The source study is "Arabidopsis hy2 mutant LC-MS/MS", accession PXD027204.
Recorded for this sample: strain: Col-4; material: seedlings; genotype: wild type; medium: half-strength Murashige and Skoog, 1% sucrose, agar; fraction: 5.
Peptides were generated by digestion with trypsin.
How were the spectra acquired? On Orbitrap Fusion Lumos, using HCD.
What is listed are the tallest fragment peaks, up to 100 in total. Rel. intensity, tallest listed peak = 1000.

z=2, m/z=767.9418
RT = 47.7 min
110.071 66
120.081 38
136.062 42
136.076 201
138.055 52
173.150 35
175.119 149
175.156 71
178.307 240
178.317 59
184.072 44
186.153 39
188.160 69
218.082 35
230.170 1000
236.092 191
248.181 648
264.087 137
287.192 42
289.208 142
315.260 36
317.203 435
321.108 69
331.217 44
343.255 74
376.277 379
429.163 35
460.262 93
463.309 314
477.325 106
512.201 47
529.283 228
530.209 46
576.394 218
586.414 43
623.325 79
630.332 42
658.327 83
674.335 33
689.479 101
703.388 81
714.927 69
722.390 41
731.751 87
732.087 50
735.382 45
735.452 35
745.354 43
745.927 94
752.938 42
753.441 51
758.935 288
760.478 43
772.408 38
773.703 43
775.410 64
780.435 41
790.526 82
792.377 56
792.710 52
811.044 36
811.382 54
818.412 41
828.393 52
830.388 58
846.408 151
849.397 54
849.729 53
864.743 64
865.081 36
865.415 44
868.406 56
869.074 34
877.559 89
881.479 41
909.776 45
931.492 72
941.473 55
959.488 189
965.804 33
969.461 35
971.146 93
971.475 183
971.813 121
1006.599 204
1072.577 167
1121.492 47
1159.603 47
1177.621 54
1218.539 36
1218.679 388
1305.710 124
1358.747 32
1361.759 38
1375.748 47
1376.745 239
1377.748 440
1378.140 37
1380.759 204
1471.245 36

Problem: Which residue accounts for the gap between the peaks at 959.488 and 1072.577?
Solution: The gap amounts to 113.089; the matching residue is leucine or isoleucine (L/I) at residue mass 113.084.

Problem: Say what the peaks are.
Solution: 230.170 is intact tag, 289.208 is a1, 317.203 is b1, 376.277 is y1, 429.163 is int. PDES, 463.309 is y2, 529.283 is b3, 530.209 is int. PDEST, 576.394 is y3, 630.332 is a4, 658.327 is b4, 689.479 is y4, 745.354 is b5, 758.935 is prec-H2O++, 790.526 is y5, 818.412 is a6, 828.393 is b6-H2O, 846.408 is b6, 877.559 is y6, 931.492 is a7, 941.473 is b7-H2O, 959.488 is b7, 1006.599 is y7, 1072.577 is b8, 1159.603 is b9, 1218.679 is y9

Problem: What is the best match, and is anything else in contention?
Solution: (tmt)-SPDESTIISK(tmt) (prob. 99%)

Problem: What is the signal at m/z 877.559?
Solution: mz=877.559; ion=y6; description=the last 6 residues (STIISK), charge 1+

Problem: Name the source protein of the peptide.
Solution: Pumilio homolog 6, chloroplastic (APUM6, Q9C5E7), residues 221 to 230; it is shared, with other genes numbering 4.

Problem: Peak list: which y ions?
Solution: y1, y2, y3, y4, y5, y6, y7 and y9.